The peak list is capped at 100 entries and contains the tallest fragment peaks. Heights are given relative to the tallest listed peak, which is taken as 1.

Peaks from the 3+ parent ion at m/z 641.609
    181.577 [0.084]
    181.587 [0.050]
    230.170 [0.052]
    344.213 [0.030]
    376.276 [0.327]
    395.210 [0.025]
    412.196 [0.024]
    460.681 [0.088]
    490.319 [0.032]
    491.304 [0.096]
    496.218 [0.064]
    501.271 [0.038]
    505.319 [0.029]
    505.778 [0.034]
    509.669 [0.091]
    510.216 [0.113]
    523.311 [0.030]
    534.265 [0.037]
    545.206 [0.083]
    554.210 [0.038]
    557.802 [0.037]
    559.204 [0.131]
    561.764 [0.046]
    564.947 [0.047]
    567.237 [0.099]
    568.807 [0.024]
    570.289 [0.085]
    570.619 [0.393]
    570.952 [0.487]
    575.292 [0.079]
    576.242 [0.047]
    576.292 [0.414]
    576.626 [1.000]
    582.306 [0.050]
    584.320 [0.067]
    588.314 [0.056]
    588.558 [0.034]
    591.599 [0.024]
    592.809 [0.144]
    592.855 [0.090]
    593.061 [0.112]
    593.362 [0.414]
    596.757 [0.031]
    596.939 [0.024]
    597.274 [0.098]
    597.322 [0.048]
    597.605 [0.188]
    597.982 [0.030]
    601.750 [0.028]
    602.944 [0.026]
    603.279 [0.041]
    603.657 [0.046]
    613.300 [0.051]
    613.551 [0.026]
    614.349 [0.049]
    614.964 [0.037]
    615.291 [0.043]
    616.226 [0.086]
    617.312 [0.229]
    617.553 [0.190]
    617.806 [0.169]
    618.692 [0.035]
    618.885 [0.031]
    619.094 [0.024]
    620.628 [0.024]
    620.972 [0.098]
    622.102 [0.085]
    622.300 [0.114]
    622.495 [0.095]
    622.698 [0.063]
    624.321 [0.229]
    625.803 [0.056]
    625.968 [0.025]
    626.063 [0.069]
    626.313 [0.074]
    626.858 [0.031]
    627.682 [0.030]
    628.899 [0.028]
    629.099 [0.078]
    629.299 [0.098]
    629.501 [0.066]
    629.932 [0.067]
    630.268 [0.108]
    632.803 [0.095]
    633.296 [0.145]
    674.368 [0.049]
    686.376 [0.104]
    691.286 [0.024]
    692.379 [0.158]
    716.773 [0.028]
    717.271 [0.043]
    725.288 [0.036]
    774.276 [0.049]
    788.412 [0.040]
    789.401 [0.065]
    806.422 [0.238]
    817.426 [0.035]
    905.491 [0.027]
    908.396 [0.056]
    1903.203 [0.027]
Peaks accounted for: 376.276 (y(1) +K(tmt)); 491.304 (y(2) +D); 692.379 (y(4) +SN); 806.422 (y(5) +N); 905.491 (y(6) +V); 509.669 (b(6)^2); 559.204 (b(7)^2 +V); 616.226 (b(8)^2 +N); 774.276 (b(11)^2 +SND); 588.314 (y(3)-NH3); 674.368 (y(4)-H2O); 788.412 (y(5)-H2O); 789.401 (y(5)-NH3); 501.271 (b(3)-H3PO4); 460.681 (b(6)-H3PO4^2); 510.216 (b(7)-H3PO4^2); 567.237 (b(8)-H3PO4^2); 725.288 (b(11)-H3PO4^2); 230.170 (cleaved tag)
Peptide candidates:
1. (tmt)-MGT(ph)HS(ph)DVNSNDK(tmt), very strong
Molecular formula: C66[13C]8H123N19[15N]2O32P2S | Bonds covered: 5 of 11 | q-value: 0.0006 | From protein: Chromatin remodeling protein (PF3D7_1104200, Q8IIW0) | Protein positions: 1051-1062 | Taxon: Plasmodium falciparum | Precursor neutral mass: 1921.805 Da

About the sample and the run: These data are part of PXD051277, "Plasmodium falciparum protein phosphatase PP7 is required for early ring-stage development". The origin of the sample is Plasmodium falciparum 3D7. Proteins were digested with trypsin. Fragment spectra were generated by CID and measured on Orbitrap Eclipse.